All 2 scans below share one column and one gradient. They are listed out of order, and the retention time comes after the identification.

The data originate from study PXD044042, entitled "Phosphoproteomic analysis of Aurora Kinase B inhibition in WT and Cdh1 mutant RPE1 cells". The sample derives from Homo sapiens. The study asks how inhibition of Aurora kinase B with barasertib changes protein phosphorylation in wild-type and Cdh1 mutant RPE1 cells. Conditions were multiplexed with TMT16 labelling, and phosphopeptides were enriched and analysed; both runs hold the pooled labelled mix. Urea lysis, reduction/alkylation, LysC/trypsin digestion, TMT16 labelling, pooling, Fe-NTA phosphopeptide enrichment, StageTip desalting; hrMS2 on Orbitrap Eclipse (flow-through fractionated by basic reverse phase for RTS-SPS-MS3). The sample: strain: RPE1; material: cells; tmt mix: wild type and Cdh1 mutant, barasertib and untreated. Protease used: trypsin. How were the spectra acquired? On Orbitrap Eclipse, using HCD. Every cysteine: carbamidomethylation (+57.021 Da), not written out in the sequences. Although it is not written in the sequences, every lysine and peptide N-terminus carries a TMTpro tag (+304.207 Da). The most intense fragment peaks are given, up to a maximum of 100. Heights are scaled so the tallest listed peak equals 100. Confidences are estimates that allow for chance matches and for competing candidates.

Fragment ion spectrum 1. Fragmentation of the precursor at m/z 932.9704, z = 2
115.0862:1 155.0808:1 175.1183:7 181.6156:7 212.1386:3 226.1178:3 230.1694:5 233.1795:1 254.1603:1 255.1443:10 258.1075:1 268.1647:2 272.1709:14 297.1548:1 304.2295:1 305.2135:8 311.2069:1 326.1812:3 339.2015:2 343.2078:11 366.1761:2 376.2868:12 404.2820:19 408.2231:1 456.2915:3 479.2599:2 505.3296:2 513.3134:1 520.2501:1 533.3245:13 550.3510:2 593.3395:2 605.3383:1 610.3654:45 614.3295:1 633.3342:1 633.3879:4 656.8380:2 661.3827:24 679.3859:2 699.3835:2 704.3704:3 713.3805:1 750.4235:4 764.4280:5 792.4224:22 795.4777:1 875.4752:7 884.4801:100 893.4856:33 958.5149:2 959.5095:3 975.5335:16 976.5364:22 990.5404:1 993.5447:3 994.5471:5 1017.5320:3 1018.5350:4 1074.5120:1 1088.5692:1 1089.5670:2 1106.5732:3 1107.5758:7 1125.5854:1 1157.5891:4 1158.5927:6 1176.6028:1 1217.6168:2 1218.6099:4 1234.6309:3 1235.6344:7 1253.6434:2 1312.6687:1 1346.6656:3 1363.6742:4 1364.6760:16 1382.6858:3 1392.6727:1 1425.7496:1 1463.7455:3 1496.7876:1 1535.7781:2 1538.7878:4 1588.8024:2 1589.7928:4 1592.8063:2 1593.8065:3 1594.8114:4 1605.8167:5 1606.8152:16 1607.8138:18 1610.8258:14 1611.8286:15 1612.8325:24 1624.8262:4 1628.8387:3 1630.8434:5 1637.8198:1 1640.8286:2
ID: VEQMPQAS[+79.9663]PGLAPR
Confidence: 99%
Annotation:
mz,ion
610.37,y6+
661.38,b3+
792.42,b4+
404.28,b1+
975.53,y10-H3PO4+
272.17,y2+
533.32,b2+
376.29,a1+
343.21,y3+
255.14,y2-NH3+
305.21,intact tag
175.12,y1+
764.43,a4+
1018.54,b6+ isotope
1157.59,b8-H3PO4+
750.42,y8-H3PO4+
633.39,a3+
1363.67,y13-H3PO4+
326.18,y3-NH3+
1106.57,y11-H3PO4+
1017.53,b6+
1234.63,y12-H3PO4+
456.29,y4+
268.16,int. PGL
679.39,y7-H3PO4+
505.33,a2+
339.20,int. PGLA
593.34,y6-NH3+
1088.57,b7+
297.15,int. PQA
513.31,y5+
254.16,y2-H2O+
RT: 43.0 min

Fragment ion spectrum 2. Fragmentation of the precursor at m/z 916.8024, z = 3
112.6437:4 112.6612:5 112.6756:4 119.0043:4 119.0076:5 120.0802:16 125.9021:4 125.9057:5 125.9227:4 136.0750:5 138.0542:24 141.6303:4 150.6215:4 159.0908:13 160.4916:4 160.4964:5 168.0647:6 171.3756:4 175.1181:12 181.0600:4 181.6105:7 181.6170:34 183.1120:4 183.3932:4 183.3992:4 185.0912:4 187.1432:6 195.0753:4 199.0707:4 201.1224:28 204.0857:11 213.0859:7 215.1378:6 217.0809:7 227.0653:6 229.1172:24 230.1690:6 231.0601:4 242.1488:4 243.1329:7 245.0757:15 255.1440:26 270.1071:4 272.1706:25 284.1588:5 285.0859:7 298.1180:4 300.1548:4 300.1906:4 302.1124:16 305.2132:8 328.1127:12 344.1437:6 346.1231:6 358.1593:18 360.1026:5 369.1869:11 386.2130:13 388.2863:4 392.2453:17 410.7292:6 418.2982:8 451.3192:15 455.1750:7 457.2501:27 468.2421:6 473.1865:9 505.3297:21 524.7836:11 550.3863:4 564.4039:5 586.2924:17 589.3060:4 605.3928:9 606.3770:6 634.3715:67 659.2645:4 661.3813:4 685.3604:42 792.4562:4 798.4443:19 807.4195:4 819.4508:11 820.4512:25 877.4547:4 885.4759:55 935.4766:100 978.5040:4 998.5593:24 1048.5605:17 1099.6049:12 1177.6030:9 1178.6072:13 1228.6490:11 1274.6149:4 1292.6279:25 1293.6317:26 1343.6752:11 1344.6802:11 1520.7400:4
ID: SIEWDLEDLDETISIVEANPR
Confidence: 99%
Annotation:
mz,ion
935.48,b5+
634.37,b3+
885.48,y8+
685.36,y6+
201.12,int. IS
457.25,y4+
255.14,y2-NH3+
1293.63,b8+ isotope
820.45,b4+
272.17,y2+
1292.63,b8+
229.12,int. DL
998.56,y9+
505.33,b2+
798.44,y7+
358.16,int. DLE
1048.56,b6+
586.29,y5+
392.25,b1+
302.11,int. WD
245.08,int. ED
159.09,imm(W)
386.21,y3+
1178.61,b7+ isotope
1099.60,y10+
328.11,int. DET-H2O
175.12,y1+
1228.65,y11+
1344.68,y12+ isotope
1343.68,y12+
369.19,y3-NH3+
473.19,int. DLED
1177.60,b7+
305.21,intact tag
243.13,int. IE
217.08,int. ED-CO
344.14,int. DLD
227.07,int. ED-H2O
606.38,a3+
187.14,int. TI-CO
346.12,int. DET
215.14,int. TI
183.11,int. IS-H2O
300.19,int. SIV
1520.74,b10+
300.15,int. VEA
1274.61,b8-H2O+
792.46,a4+
RT: 137.9 min